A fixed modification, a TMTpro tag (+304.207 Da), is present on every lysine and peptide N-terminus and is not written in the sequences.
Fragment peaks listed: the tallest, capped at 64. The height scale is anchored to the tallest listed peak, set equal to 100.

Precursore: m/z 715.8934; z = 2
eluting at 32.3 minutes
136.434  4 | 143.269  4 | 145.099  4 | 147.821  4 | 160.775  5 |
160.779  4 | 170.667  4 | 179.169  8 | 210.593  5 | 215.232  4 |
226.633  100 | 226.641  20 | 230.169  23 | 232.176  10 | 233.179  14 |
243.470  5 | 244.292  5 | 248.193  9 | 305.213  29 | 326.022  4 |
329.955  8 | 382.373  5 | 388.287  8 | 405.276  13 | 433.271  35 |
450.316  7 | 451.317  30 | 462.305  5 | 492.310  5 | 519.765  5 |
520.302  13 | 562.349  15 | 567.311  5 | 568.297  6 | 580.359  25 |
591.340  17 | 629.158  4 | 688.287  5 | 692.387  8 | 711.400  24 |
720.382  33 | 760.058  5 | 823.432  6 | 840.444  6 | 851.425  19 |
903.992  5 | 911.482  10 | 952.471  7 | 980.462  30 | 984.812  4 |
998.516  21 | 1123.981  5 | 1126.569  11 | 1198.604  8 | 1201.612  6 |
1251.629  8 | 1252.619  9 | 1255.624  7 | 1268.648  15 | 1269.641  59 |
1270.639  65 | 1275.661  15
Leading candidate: QSAEMEK
Posterior probability: 0.99
PTMs: only the fixed ones
Theoretical neutral mass: 1429.7732 Da
Explained intensity: 40%
Bonds covered: 6 of 6
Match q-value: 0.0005
Peak annotations: b1 433.271; b4 720.382; y1 451.317; b6 980.462; whole tag 305.213; y2 580.359; y3 711.400; y6 998.516; b5 851.425; b3 591.340; y2-H2O 562.349; b2 520.302; a1 405.276; y5 911.482; a4 692.387; a6 952.471; a5 823.432; y4 840.444; a2 492.310

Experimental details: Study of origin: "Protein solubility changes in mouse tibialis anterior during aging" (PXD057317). The biological material was derived from Mus musculus. Experimental condition: material: tibialis anterior muscle; fraction: 54. The digestion used trypsin. Tandem mass spectra were obtained on Orbitrap Exploris 480 by means of HCD fragmentation.